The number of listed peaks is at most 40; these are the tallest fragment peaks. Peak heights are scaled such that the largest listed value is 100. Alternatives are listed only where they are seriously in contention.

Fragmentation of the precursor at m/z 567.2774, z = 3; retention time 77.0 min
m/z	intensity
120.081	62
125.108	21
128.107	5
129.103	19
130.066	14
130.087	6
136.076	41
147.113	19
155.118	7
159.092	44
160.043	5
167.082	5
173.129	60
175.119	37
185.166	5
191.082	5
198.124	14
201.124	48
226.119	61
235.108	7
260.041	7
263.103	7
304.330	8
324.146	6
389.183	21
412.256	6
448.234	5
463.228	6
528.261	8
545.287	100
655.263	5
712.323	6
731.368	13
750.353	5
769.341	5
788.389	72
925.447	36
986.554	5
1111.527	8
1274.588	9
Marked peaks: y4 at 545.287; y6 at 788.389; int(PQ) at 226.119; a2 at 173.129; b2 at 201.124; imm(W) at 159.092; imm(Y) at 136.076; y1 at 175.119; y7 at 925.447; int(PQY) at 389.183; int(PQ-CO) at 198.124; y5 at 731.368; y9 at 1274.588; y4-NH3 at 528.261; y8 at 1111.527; int(WH) at 324.146; int(PQYWH) at 712.323; y7 2+ at 463.228; int(PQYWHG) at 769.341; y11 2+ at 750.353; y3 at 448.234
Top hit: LSPQYWHGWPC[Carbamidomethyl]LR
Estimated probability: 99%
Other contenders: none close
Share of listed intensity explained: 73%
Backbone bonds with an ion: 9 of 12
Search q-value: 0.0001
Residues whose order the peaks leave open: L1-S2, P3-Q4, C11-L12

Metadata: Protein cleavage by trypsin. These spectra were measured on Q Exactive.